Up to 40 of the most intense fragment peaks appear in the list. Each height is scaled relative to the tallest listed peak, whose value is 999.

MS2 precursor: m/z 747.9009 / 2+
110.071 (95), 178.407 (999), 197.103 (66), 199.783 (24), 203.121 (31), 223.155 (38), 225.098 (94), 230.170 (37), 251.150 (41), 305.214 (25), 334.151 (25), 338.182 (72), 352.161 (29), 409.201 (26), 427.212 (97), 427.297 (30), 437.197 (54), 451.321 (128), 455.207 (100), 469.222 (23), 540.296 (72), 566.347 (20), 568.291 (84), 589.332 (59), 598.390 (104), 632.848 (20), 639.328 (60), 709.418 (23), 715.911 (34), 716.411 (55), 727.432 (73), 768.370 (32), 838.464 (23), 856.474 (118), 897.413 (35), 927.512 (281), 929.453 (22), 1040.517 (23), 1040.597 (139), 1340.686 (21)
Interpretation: MVSHLAEEFK[TMTpro]
Confidence in the match: very strong, 99%
Modifications: a TMTpro tag on K10
Elemental formula: C61[13C]7H108N14[15N]2O19S
Monoisotopic mass: 1493.7873 Da
Precursor error: -0.0 ppm
Matched intensity: 59%
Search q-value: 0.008
Protein: Heat shock-related 70 kDa protein 2 (HSPA2, P54652)
Position in protein: 240-249
Species: Homo sapiens
Precursor neutral mass: 1493.787 Da
Annotation: 110.071 [immonium H] | 197.103 [SH-CO internal] | 203.121 [a(2)+] | 223.155 [HL-CO internal] | 225.098 [SH internal] | 251.150 [HL internal] | 305.214 [intact tag] | 338.182 [SHL internal] | 427.212 [a(4)+] | 437.197 [b(4)-H2O+] | 451.321 [y(1)+] | 455.207 [b(4)+] | 540.296 [a(5)+] | 568.291 [b(5)+] | 589.332 [y(7)++] | 598.390 [y(2)+] | 632.848 [y(8)++] | 639.328 [b(6)+] | 709.418 [y(3)-H2O+] | 727.432 [y(3)+] | 768.370 [b(7)+] | 838.464 [y(4)-H2O+] | 856.474 [y(4)+] | 897.413 [b(8)+] | 927.512 [y(5)+] | 1040.597 [y(6)+]

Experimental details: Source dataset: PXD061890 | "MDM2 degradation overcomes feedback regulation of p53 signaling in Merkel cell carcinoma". The sample material stems from Homo sapiens. The proteins were cleaved with trypsin. Setup: Orbitrap Fusion Lumos, HCD.